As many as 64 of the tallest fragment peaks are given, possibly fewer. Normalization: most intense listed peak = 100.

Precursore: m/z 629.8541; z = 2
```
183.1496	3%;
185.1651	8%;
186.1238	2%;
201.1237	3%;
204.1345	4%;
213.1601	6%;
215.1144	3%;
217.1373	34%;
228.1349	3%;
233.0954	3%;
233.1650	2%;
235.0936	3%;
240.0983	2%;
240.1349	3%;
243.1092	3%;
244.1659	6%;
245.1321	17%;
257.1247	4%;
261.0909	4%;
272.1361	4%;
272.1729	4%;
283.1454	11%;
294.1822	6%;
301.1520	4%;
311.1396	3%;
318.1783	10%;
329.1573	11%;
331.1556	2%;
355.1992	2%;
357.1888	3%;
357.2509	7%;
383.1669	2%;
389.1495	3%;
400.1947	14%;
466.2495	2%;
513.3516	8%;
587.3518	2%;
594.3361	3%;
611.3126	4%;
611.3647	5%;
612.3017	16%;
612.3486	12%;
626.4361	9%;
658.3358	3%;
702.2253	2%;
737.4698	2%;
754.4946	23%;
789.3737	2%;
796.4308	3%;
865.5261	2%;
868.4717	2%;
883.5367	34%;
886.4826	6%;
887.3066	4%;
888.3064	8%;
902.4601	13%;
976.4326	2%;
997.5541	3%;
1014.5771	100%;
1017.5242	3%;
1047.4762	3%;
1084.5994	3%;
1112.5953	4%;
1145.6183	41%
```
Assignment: IMMEQLRPLK
ID confidence: 0.99
Close rivals: none
Elemental formula: C55H99N15O14S2
Calculated mass: 1257.6937 Da
Bond coverage: 8 of 9
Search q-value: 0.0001
Source protein: Protein GCN20 (GCN20, P43535)
Protein positions: 577-586
Taxon: Saccharomyces cerevisiae
Precursor neutral mass: 1257.694 Da
Stretches of unproven order: P8-L9
Peak labels: {"357.2509": "y3", "513.3516": "y4", "626.4361": "y5", "754.4946": "y6", "883.5367": "y7", "1014.5771": "y8", "1145.6183": "y9", "245.1321": "b2", "902.4601": "b7", "1112.5953": "b9", "737.4698": "y6-NH3", "865.5261": "y7-H2O", "997.5541": "y8-NH3", "217.1373": "a2", "1084.5994": "a9", "233.0954": "internal-ME-CO", "261.0909": "internal-ME", "389.1495": "internal-MEQ"}

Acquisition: Biological source: Saccharomyces cerevisiae. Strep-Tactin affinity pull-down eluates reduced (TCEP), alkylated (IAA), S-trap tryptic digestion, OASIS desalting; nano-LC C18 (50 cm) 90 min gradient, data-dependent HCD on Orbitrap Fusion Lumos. The sample: material: affinity pull-down eluate. Protein digestion was performed with trypsin. MS instrument: Orbitrap Fusion Lumos. Peaks come from MaxQuant's processed lists, in which most multiply charged fragments are given as 1+.